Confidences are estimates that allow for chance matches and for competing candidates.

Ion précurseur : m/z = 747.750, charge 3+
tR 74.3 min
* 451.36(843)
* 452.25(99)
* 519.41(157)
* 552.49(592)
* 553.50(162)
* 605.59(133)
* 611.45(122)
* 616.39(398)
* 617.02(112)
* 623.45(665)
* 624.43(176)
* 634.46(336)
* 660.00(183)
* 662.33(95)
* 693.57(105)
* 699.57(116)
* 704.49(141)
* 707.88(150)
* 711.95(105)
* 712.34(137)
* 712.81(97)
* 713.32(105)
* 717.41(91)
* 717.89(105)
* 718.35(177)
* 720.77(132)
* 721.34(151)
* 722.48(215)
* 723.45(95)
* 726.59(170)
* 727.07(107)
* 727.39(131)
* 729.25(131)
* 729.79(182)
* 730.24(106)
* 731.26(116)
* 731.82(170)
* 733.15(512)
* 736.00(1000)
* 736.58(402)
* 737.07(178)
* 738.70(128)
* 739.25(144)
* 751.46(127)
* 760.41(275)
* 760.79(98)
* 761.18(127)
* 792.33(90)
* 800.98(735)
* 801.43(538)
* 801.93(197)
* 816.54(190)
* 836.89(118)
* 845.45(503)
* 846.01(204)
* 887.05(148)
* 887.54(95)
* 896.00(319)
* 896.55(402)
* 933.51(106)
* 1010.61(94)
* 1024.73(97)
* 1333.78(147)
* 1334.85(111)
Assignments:
451.36,y1 +K[+304.2071]
552.49,y2 +T
623.45,y3 +A
722.48,y4 +V
1010.61,y7 +SNS
634.46,b3 +[+304.2071]-SLE
933.51,b6 +PMA
660.00,b10++
760.41,b12++ +NS
845.45,b14++ +VA
896.00,b15++ +T
704.49,y4-H2O
707.88,b11-H2O++
751.46,b12-H2O++
800.98,b13-H2O++
887.05,b15-H2O++
616.39,b9++ or b3-H2O
452.25,y1 isotope
553.50,y2 isotope
624.43,y3 isotope
723.45,y4 isotope
Leading candidate: [+304.2071]-SLEPMAGQLSNSVATK[+304.2071], near certain
Modifications: a TMTpro tag on the N-terminus and a TMTpro tag on K16
Calculated monoisotopic mass: 2240.2332 Da
Backbone bonds with an ion: 8 of 15
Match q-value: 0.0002
Organism: Homo sapiens
Residues whose order the peaks leave open: S1-E3, P4-A6, G7-L9, N11-S12

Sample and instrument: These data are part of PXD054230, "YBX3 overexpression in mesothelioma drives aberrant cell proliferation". The sample comes from Homo sapiens. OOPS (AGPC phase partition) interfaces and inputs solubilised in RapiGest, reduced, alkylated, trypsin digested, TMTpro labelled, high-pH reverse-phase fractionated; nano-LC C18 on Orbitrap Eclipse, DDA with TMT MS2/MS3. Digestion of the proteins employed trypsin. Fragmentation mode: CID. Expect fragment mass errors of up to 0.5 m/z.